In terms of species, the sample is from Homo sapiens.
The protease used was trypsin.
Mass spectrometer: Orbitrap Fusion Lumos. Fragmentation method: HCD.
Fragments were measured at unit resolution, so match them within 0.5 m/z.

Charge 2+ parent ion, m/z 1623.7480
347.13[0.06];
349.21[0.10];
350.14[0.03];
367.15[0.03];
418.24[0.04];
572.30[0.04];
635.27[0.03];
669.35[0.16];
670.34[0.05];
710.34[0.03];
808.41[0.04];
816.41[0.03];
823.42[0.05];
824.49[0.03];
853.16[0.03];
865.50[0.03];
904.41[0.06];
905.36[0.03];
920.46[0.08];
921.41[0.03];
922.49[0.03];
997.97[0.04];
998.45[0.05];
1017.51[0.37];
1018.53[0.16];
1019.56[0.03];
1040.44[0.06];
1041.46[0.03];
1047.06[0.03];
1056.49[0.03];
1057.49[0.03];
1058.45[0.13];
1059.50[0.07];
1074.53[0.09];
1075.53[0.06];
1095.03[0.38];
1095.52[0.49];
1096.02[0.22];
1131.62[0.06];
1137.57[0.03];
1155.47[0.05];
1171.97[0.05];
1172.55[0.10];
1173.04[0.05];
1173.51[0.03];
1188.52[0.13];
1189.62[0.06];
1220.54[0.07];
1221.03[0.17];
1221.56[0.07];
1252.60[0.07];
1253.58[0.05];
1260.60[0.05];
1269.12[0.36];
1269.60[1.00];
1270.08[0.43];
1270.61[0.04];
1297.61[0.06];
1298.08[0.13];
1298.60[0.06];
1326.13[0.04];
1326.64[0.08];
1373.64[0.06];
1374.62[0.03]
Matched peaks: y3 +GDR at 347.13, y4 +A at 418.24, y6 +PG at 572.30, y7 +P at 669.35, y9 +PG at 823.42, y10 +P at 920.46, y11 +P at 1017.51, y12 +G at 1074.53, y13 +G at 1131.62, y14 +G at 1188.52, y17 +GGA at 1373.64, y21++ at 808.41, y23++ +GG at 865.50, y26++ +PPA at 997.97, y28++ +PP at 1095.52, y30++ +PG at 1172.55, y31++ +P at 1221.03, y32++ +P at 1269.60, y33++ +G at 1298.08, y34++ +G at 1326.13, b7 at 710.34, b9 +PP at 904.41, b11 +PG at 1058.45, b12 +P at 1155.47, b13 +P at 1252.60, y12-H2O at 1056.49, b6-H2O at 635.27, b11-H2O at 1040.44, b12-H2O at 1137.57, y7 isotope at 670.34, y9 isotope at 824.49, b9 isotope at 905.36, y10 isotope at 921.41, y11 isotope at 1018.53, b11 isotope at 1059.50, y12 isotope at 1075.53, y14 isotope at 1189.62, b13 isotope at 1253.58, y17 isotope at 1374.62
Interpretation: (ac)-SDYSTGGPPPGPPPPAGGGGGAGGAGGGPPPGPPGAGDR, probability 99%
PTMs: acetylation on the N-terminus
Molecular formula: C139H204N42O49
Precursor mass error: +1.6 ppm
Cleavages seen: 21 of 38
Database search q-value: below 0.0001
Protein's organism: Homo sapiens
Observed mass: 3245.481 Da
Stretches of unproven order: S1-T5, P10-G11, P14-A16, G19-A22, G23-A25, P31-G32, P34-G35, G37-R39